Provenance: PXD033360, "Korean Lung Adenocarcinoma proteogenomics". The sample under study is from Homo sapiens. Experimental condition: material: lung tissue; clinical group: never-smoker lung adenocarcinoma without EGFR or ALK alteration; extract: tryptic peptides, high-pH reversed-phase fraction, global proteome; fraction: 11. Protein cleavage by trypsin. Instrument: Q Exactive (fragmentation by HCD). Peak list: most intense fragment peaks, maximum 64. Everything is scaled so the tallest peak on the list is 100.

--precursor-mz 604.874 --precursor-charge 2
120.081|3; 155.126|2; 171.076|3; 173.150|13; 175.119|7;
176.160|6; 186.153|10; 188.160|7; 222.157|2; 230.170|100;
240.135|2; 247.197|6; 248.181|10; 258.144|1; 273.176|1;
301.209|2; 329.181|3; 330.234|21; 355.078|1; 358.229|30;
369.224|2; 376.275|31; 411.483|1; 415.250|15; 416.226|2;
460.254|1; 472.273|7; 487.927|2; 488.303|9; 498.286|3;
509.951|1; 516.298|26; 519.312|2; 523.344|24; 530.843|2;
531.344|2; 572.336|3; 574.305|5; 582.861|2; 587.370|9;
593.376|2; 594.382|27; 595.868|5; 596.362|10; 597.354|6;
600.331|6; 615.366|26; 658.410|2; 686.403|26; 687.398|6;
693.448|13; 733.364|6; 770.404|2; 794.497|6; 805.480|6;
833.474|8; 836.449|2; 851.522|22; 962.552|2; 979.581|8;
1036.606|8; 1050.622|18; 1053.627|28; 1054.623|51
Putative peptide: (+229.16)-QGTVAFK(+229.16)
How sure: 0.99
Other possibilities: none
PTMs: a TMT 6/10/11-plex tag on the N-terminus and a TMT 6/10/11-plex tag on K7 | Molecular formula: C50[13C]8H95N11[15N]2O14 | Calculated monoisotopic mass: 1207.7331 Da | Bonds covered: 6 of 6 | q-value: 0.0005 | Protein: Fibrillin-1 (FBN1, P35555) | Location: 2381-2387 | Organism: Homo sapiens | Measured neutral mass: 1207.733 Da | Residues the ladder does not order: none
Interpreted peaks:
| m/z | ion |
|---|---|
| 120.08 | F immonium |
| 230.17 | cleaved tag |
| 240.14 | int. GTV-18 |
| 258.14 | int. GTV |
| 329.18 | int. GTVA |
| 330.23 | a1 |
| 358.23 | b1 |
| 376.28 | y1 |
| 415.25 | b2 |
| 488.30 | a3 |
| 498.29 | b3-18 |
| 516.30 | b3 |
| 523.34 | y2 |
| 587.37 | a4 |
| 594.38 | y3 |
| 595.87 | precursor-18^2+ |
| 596.36 | precursor-17^2+ |
| 597.35 | b4-18 |
| 615.37 | b4 |
| 658.41 | a5 |
| 686.40 | b5 |
| 693.45 | y4 |
| 794.50 | y5 |
| 805.48 | a6 |
| 833.47 | b6 |
| 851.52 | y6 |